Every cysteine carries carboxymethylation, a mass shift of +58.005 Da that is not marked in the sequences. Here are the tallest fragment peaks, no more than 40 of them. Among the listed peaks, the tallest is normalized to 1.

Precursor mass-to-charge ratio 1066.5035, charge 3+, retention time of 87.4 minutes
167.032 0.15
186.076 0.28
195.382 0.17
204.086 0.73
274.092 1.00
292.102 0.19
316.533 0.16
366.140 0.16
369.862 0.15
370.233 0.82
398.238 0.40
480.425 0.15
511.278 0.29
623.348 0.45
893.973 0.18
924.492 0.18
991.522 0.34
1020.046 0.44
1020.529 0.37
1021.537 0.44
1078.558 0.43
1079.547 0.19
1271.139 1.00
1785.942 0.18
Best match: not identified
Neutral mass: 3196.489 Da

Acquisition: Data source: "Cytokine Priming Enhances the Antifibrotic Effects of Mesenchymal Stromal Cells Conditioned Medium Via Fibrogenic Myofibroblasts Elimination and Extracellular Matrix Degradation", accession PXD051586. organism=Homo sapiens. Sample details: strain: adipose-derived mesenchymal stromal cells; material: conditioned medium; treatment: none (resting); extract: proteins retained on 3 kDa filter. The sample was digested using trypsin. Tandem mass spectra were obtained on Orbitrap Fusion.